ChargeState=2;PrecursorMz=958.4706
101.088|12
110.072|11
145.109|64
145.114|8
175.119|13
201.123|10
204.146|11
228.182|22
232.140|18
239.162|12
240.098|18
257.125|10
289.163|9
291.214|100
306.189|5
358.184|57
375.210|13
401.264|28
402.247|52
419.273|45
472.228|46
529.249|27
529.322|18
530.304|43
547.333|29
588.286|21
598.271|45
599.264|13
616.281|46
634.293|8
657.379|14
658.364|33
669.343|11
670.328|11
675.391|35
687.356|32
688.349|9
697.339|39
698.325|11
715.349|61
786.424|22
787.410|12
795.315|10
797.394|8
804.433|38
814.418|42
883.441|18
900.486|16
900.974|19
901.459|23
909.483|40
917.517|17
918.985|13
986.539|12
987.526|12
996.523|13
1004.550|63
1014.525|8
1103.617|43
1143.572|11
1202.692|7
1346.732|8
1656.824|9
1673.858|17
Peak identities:
291.214	y1+
419.273	y2+
547.333	y3+
675.391	y4+
804.433	y5+
917.517	y6+
1004.550	y7+
1103.617	y8+
1202.692	y9+
1346.732	y11+
232.140	b1+
289.163	b2+
401.264	y2-H2O+
402.247	y2-NH3+
529.322	y3-H2O+
530.304	y3-NH3+
657.379	y4-H2O+
658.364	y4-NH3+
786.424	y5-H2O+
787.410	y5-NH3+
900.486	y6-NH3+
986.539	y7-H2O+
987.526	y7-NH3+
358.184	b3-H3PO4+
472.228	b4-H3PO4+
529.249	b5-H3PO4+
616.281	b6-H3PO4+
715.349	b7-H3PO4+
795.315	b7-H2O+
814.418	b8-H3PO4+
1014.525	b10-H3PO4+
1143.572	b11-H3PO4+
204.146	a1+
909.483	prec-H3PO4++
201.123	int SL
257.125	int QQ
145.109	cleaved tag
Possible peptides:
1. (itraq4)-SGS(ph)NGSVVSLEQQQK(itraq4) - 0.99
PTMs: an iTRAQ 4-plex tag on the N-terminus, phosphorylation on S3 and an iTRAQ 4-plex tag on K15; Chemical formula: C70[13C]6H131N22[15N]2O31P; Theoretical neutral mass: 1914.9292 Da; Error: -1.3 ppm; Cleavages seen: 12 of 14; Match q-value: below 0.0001; From protein: Kinesin-like protein KIF7 (Kif7, B7ZNG0); Protein positions: 898-912; Taxon: Mus musculus; Neutral mass: 1914.927 Da

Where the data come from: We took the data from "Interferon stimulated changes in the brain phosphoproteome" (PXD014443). Sample: Mus musculus. Experimental condition: material: primary astrocytes; extract: singly phosphorylated peptides; fraction: 2. Proteins were cut into peptides with trypsin. The spectra were recorded on Q Exactive.